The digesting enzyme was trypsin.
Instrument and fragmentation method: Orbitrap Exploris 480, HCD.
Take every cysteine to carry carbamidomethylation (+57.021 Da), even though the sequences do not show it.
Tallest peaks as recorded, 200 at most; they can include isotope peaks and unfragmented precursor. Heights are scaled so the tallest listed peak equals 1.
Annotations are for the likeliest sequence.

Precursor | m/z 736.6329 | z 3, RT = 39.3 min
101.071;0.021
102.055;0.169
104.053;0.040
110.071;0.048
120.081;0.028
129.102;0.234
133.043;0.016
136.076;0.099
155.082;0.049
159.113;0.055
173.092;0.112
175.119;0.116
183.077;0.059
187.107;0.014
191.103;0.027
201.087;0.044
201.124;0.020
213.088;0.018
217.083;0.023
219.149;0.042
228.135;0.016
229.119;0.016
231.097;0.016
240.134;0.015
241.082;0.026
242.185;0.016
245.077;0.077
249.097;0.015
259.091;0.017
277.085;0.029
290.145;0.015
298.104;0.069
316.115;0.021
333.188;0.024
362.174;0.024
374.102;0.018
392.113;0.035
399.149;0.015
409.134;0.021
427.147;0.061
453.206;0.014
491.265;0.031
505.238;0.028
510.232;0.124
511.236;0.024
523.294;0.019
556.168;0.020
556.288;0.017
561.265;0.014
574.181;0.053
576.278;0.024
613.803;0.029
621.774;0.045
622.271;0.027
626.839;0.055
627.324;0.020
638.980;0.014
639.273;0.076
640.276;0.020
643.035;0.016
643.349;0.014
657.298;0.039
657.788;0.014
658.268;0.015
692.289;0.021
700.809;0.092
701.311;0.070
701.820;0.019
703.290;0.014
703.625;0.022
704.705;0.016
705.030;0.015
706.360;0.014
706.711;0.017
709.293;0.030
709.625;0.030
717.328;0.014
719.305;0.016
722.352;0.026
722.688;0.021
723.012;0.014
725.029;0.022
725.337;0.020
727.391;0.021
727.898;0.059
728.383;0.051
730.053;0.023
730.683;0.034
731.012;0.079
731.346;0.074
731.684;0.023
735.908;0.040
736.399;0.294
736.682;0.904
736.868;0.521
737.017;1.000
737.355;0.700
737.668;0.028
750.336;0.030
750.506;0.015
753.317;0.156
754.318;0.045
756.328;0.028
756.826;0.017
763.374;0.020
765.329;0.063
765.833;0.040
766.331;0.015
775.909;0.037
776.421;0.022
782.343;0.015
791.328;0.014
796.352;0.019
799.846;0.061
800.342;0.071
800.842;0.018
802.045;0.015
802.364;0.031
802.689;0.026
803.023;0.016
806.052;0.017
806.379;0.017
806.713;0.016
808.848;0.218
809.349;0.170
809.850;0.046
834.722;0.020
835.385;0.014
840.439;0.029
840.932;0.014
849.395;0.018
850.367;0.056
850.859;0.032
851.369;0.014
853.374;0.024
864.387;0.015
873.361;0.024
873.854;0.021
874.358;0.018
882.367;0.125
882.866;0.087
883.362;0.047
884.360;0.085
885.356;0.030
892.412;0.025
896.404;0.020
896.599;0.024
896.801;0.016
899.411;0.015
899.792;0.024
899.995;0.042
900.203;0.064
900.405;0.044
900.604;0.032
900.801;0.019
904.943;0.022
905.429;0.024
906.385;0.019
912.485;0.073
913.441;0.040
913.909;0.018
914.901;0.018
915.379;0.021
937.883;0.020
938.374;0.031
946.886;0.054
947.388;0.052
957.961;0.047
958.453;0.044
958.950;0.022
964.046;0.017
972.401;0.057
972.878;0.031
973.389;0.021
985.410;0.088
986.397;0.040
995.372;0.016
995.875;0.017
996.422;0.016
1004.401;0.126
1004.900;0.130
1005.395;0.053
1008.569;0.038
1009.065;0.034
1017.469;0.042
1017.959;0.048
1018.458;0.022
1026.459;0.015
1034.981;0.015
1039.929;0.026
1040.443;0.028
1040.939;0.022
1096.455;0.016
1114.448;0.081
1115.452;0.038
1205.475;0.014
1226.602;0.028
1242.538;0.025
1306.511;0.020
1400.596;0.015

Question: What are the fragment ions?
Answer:
ion	m/z
y_1+ +R	175.119
y_2+ +D	290.145
y_3+ +Y	453.206
y_4+ +G	510.232
y_5+ +E	639.273
y_6+ +N	753.317
y_7+ +M	884.360
y_8+ +T	985.410
y_9+ +E	1114.448
y_10+ +K	1242.538
y_10++	621.774
y_11++ +A	657.298
y_12++ +S	700.809
y_13++ +E	765.329
y_14++ +S	808.848
y_15++ +M[Oxidation]	882.367
y_16++ +E	946.886
y_17++ +D	1004.401
y_18++ +A	1039.929
b_2+ +EA	201.087
b_3+ +D	316.115
y_12-NH3++	692.289
y_13-H2O++	756.328
y_14-H2O++	799.846
y_14-NH3++	800.342
y_15-CH4SO++	850.367
y_15-H2O++	873.361
y_16-H2O++	937.883
y_16-NH3++	938.374
y_17-CH4SO++	972.401
b_2-H2O+	183.077
b_3-H2O+	298.104
b_4-H2O+	427.147
b_5-H2O+	574.181
b_11-H2O+	1205.475
b_12-H2O+	1306.511
a_1+	102.055
a_2+	173.092
int ET-H2O	213.088
int SE	217.083
int ET	231.097
int DE	245.077
int EM[Oxidation]	277.085
int DEM[Oxidation]-H2O	374.102
int DEM[Oxidation]	392.113
imm. M	104.053
imm. Y	136.076
y_4+ isotope	511.236
y_10++ isotope	622.271
y_5+ isotope	640.276
y_12++ isotope	701.311
y_6+ isotope	754.318
y_13-H2O++ isotope	756.826
y_13++ isotope	765.833
y_13++ 2nd isotope	766.331
y_14-NH3++ isotope	800.842
y_14++ isotope	809.349
y_14++ 2nd isotope	809.850
y_15++ isotope	882.866
y_15++ 2nd isotope	883.362
y_7+ isotope	885.356
y_16++ isotope	947.388
y_17++ isotope	1004.900
y_17++ 2nd isotope	1005.395
y_9+ isotope	1115.452

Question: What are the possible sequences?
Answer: EADEM[Oxidation]SESAKETMNEGYDR
Confidence in the match: confident, 99%